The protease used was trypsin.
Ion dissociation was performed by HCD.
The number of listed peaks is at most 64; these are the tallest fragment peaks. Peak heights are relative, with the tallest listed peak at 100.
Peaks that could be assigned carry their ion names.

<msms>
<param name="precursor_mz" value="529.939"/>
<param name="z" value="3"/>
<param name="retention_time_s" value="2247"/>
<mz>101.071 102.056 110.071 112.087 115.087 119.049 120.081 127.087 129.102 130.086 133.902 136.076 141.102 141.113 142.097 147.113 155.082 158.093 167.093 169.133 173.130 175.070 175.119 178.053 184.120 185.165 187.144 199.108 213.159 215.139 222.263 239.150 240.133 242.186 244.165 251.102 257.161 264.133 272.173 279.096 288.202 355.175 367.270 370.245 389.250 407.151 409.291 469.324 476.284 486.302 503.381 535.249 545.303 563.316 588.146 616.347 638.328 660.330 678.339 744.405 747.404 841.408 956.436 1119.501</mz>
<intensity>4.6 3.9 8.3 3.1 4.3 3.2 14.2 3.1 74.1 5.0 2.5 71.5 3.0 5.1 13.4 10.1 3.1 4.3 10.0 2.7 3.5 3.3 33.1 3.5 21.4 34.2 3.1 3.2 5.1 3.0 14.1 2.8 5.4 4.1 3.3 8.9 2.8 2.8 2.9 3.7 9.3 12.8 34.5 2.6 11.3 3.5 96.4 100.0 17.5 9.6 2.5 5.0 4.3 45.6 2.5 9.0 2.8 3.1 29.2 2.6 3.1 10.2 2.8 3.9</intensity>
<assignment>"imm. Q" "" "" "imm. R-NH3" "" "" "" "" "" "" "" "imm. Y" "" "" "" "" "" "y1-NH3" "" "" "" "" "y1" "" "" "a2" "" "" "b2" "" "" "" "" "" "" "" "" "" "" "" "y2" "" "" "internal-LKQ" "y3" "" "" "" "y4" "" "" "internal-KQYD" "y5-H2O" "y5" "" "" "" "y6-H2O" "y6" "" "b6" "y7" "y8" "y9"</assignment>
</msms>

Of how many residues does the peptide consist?
Length: 13 residues.

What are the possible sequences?
VLKQYDYDSSTIR (almost certain)

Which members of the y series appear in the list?
y1, y2, y3, y4, y5, y6, y7, y8 and y9.

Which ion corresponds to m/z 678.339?
mz=678.339; ion=y6; description=the last 6 residues (DSSTIR), charge 1+

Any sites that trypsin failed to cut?
1, after K3.